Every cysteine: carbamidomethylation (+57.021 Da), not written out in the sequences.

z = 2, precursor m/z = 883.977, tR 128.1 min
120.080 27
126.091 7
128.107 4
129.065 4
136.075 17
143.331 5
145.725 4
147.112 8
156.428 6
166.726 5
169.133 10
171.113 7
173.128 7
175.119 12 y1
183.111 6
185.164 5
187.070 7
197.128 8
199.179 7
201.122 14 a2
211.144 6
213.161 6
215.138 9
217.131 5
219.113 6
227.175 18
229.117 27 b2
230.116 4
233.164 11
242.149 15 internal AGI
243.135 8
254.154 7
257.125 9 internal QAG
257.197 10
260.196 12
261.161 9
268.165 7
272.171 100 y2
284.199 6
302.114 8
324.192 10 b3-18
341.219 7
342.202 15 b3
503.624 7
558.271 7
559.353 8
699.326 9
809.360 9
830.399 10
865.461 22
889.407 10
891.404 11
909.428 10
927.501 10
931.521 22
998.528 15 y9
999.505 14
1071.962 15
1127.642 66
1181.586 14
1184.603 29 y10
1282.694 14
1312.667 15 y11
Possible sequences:
1) EVILQWLEQAGIDPR	50%
2) EVIIQWLEQAGIDPR	50%

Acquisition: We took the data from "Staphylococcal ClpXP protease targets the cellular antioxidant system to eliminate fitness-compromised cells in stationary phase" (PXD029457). Material from Staphylococcus aureus was analysed. The proteins had been digested by trypsin. Analysis was carried out on Orbitrap Fusion Lumos.